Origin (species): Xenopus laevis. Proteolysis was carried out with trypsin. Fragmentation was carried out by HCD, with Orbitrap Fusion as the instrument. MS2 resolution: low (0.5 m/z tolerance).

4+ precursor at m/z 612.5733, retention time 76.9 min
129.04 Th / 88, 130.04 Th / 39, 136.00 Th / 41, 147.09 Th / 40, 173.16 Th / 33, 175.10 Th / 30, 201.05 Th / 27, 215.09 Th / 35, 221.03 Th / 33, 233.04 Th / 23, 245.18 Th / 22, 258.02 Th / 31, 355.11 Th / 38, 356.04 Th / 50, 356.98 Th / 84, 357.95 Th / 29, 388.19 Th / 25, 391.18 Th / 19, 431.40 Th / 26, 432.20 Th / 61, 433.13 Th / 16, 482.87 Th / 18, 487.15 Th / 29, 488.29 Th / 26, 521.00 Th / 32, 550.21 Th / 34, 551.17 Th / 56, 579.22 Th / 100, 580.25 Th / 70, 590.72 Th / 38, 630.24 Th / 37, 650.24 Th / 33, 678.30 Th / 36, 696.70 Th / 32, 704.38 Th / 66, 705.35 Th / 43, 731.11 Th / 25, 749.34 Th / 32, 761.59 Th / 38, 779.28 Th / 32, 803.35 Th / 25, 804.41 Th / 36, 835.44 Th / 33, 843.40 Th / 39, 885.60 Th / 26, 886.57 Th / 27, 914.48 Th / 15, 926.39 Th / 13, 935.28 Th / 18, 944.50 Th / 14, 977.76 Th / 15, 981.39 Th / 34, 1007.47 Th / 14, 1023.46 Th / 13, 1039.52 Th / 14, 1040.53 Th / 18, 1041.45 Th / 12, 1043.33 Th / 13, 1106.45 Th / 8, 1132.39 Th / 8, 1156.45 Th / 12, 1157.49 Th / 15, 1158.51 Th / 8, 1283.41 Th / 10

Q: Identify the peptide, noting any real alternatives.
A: RGFAFVTFDDHDPVDKIVLQK 0.99

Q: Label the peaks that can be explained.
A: 147.09 -> y1, 388.19 -> y3, 487.15 -> y4, 843.40 -> y7, 1039.52 -> y9, 431.40 -> y11³⁺, 704.38 -> y12²⁺, 761.59 -> y13²⁺, 885.60 -> y15²⁺, 590.72 -> y15³⁺, 935.28 -> y16²⁺, 432.20 -> b4, 579.22 -> b5, 678.30 -> b6, 779.28 -> b7, 926.39 -> b8, 1156.45 -> b10, 803.35 -> b14²⁺, 981.39 -> b17²⁺, 1023.46 -> b9-H2O, 129.04 -> a1 or y1-H2O, 433.13 -> b4 isotope

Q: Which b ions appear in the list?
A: b4, b5, b6, b7, b8, b10, b14 and b17.

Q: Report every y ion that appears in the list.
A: y1, y3, y4, y7, y9, y11, y12, y13, y15 and y16.

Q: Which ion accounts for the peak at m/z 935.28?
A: That peak, m/z 935.28, is y16²⁺: the last 16 residues (VTFDDHDPVDKIVLQK), charge 2+.

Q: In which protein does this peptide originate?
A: Heterogeneous nuclear ribonucleoprotein A2 homolog 1 (P51989), residues 141 to 161 (not unique: other genes encoding it, 1).